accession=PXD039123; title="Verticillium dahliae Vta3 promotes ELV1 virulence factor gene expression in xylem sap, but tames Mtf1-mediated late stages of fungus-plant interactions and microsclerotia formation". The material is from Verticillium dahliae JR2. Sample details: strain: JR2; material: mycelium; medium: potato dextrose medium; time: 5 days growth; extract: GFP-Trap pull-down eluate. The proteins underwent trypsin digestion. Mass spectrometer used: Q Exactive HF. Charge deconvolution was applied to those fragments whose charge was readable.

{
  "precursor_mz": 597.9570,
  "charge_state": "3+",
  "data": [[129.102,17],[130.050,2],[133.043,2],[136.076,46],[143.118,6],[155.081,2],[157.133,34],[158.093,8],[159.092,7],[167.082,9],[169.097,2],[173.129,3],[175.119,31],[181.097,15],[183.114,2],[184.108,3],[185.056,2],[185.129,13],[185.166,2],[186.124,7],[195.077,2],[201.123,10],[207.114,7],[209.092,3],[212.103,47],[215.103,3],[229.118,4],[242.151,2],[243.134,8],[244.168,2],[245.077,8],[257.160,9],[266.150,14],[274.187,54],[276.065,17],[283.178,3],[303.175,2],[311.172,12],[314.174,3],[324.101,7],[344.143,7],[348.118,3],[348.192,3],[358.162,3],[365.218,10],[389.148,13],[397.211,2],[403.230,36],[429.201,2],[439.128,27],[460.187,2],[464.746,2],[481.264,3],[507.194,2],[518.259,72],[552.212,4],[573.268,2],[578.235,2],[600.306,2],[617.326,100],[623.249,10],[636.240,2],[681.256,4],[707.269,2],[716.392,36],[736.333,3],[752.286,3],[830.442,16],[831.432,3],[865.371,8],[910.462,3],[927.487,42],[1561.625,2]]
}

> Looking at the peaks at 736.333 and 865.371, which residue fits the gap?
Between the peaks lies a gap of 129.038, matching glutamate (E), for which the residue mass is 129.043.

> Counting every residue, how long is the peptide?
Residue count: 15.

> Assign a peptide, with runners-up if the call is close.
AIYC(+57.02)DLEPNVVDEVR
Confidence: near certain
Other possibilities: none

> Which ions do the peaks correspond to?
133.043 [imm. C(cam)], 136.076 [imm. Y], 157.133 [a2], 158.093 [y1-NH3], 175.119 [y1], 184.108 [int(PN-CO)], 185.129 [b2], 201.123 [int(DL-CO)], 212.103 [int(PN)], 215.103 [int(VD)], 229.118 [int(DL)], 243.134 [int(LE)], 245.077 [int(DE)], 257.160 [y2-NH3], 274.187 [y2], 276.065 [int(C(+57.02)D)], 311.172 [int(PNV)], 314.174 [int(VVD)], 324.101 [int(YC(+57.02))], 344.143 [int(VDE)], 348.192 [b3], 358.162 [int(DLE)], 389.148 [int(C(+57.02)DL)], 403.230 [y3], 439.128 [int(YC(+57.02)D)], 518.259 [y4], 552.212 [int(IYC(+57.02)D)], 617.326 [y5], 623.249 [b5], 716.392 [y6], 736.333 [b6], 830.442 [y7], 865.371 [b7], 910.462 [y8-NH3], 927.487 [y8]

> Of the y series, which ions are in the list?
y1, y2, y3, y4, y5, y6, y7 and y8.